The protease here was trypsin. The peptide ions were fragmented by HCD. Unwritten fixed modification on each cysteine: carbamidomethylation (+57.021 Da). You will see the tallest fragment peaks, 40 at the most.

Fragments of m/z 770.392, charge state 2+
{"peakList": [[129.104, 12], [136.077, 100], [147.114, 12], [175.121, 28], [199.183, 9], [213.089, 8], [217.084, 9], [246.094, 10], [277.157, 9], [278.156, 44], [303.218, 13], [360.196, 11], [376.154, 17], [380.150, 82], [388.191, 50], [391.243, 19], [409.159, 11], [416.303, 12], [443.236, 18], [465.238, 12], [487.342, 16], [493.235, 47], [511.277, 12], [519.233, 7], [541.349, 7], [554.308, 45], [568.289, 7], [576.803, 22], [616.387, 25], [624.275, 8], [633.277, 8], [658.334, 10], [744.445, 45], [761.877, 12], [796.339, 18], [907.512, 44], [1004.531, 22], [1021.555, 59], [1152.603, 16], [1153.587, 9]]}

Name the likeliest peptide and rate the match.
(pyro)-QLYMNYQEALKR 99%

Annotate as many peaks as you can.
136.08 immonium Y, 1021.56 y8, 388.19 b3, 744.45 y6, 907.51 y7, 175.12 y1, 616.39 y5, 576.80 y9 2+, 1004.53 y8-NH3, 796.34 b6, 1152.60 y9, 487.34 y4, 303.22 y2, 416.30 y3, 511.28 y8 2+, 761.88 precursor-NH3 2+, 360.20 a3, 409.16 YMN internal, 658.33 y10 2+, 246.09 MN internal, 277.16 LY internal, 633.28 b5, 519.23 b4, 568.29 y9-NH3 2+

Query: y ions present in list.
y1, y2, y3, y4, y5, y6, y7, y8, y9 and y10.

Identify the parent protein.
Ras-associated and pleckstrin homology domains-containing protein 1 (RAPH1, Q70E73), residues 508 to 519.